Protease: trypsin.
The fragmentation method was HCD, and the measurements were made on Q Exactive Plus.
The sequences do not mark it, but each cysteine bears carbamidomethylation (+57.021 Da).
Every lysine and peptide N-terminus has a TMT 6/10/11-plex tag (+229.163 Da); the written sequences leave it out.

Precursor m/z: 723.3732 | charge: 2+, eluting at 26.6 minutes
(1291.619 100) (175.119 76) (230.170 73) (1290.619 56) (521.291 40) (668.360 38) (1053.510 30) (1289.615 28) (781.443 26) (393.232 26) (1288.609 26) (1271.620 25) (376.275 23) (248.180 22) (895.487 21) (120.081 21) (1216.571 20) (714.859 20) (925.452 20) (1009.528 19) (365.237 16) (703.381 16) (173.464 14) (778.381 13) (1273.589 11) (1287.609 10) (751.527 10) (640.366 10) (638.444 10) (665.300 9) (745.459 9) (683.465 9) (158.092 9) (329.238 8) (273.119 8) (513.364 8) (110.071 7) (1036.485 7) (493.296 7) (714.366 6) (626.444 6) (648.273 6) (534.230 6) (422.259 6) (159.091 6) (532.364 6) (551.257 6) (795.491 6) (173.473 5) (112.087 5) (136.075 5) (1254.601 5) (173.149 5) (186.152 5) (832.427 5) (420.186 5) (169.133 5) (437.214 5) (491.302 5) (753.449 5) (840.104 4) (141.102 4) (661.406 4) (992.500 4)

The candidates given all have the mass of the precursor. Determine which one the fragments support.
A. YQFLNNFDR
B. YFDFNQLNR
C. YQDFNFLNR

Answer: A
Ion types: b and y; matched: 14 for A, 4 for B and 6 for C.

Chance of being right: 99%
Matched peaks: 175.119 = y1 | 437.214 = y3 | 551.257 = y4 | 665.300 = y5 | 778.381 = y6 | 925.452 = y7 | 1053.510 = y8 | 393.232 = b1 | 521.291 = b2 | 668.360 = b3 | 781.443 = b4 | 895.487 = b5 | 1009.528 = b6 | 1271.620 = b8 | 158.092 = y1-NH3 | 273.119 = y2-NH3 | 420.186 = y3-NH3 | 534.230 = y4-NH3 | 648.273 = y5-NH3 | 1036.485 = y8-NH3 | 992.500 = b6-NH3 | 1254.601 = b8-NH3 | 365.237 = a1 | 493.296 = a2 | 640.366 = a3 | 753.449 = a4 | 714.366 = precursor-H2O^2 | 714.859 = precursor-NH3^2 | 112.087 = imm R-NH3 | 120.081 = imm F | 136.075 = imm Y | 230.170 = intact tag